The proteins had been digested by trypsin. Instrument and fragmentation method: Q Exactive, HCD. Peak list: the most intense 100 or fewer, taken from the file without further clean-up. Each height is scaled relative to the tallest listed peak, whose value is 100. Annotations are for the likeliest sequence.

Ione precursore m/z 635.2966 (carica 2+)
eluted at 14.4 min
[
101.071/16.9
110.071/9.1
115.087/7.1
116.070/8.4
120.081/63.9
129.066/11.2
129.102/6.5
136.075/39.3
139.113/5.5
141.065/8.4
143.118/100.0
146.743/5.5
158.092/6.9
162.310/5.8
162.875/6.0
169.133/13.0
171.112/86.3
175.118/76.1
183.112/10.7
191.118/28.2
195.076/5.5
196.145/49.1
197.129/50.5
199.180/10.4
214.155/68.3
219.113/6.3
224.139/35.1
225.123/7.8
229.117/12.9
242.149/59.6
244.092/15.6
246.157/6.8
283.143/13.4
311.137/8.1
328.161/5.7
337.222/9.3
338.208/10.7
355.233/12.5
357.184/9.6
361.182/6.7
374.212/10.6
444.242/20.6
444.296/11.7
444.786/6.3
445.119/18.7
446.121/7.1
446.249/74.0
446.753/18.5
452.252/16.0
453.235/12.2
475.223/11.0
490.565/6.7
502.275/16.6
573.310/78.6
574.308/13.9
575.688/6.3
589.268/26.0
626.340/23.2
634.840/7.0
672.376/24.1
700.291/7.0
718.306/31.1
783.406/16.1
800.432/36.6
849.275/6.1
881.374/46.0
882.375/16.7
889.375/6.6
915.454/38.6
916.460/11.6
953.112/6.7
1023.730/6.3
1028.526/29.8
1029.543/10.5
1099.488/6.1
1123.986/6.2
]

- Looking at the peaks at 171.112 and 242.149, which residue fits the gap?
  gap=71.037; residue=alanine (A); residue mass=71.037

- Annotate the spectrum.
  y1+ +R at 175.118 | y3+ +AD at 361.182 | y4+ +N at 475.223 | y5+ +N at 589.268 | y6+ +E at 718.306 | y7+ +Y at 881.374 | y9+ +AF at 1099.488 | b2+ +GL at 171.112 | b3+ +A at 242.149 | y1-NH3+ at 158.092 | b3-H2O+ at 224.139 | a2+ at 143.118 | a3+ at 214.155 | int(AF-CO) at 191.118 | int(AF) at 219.113 | int(EN) at 244.092 | int(FY-CO) at 283.143 | int(FY) at 311.137 | imm F at 120.081 | imm Y at 136.075 | y7+ iso1 at 882.375

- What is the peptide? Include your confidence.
  GLAFYENNADR
Reliability: 0.99